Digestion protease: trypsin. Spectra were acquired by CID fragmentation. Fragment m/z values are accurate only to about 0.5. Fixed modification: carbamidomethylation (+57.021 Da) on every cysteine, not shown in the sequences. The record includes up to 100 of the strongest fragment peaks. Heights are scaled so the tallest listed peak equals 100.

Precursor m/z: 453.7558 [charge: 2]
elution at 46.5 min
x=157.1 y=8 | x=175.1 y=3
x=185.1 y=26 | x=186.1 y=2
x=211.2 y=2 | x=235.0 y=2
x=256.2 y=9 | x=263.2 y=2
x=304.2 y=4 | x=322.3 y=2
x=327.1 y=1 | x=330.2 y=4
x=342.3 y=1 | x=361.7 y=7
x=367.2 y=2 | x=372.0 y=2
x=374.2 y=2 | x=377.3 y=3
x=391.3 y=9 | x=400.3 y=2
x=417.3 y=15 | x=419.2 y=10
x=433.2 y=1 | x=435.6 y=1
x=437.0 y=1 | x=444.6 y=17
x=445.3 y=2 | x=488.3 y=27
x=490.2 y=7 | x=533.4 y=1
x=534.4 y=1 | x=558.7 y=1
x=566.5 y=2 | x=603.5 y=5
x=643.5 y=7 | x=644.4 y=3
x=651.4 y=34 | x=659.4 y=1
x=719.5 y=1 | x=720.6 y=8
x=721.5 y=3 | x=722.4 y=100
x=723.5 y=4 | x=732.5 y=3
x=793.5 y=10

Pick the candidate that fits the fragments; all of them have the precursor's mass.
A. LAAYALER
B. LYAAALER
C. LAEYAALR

(A)

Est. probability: 0.99
Interpreted peaks:
m/z 722.4: y6+
m/z 651.4: y5+
m/z 488.3: y4+
m/z 185.1: b2+
m/z 444.6: precursor-H2O++
m/z 417.3: y3+
m/z 793.5: y7+
m/z 419.2: b4+
m/z 391.3: a4+
m/z 256.2: b3+
m/z 157.1: a2+ or y1-H2O+
m/z 361.7: y6++
m/z 490.2: b5+
m/z 603.5: b6+
m/z 304.2: y2+
m/z 723.5: y6+ isotope
m/z 732.5: b7+
m/z 175.1: y1+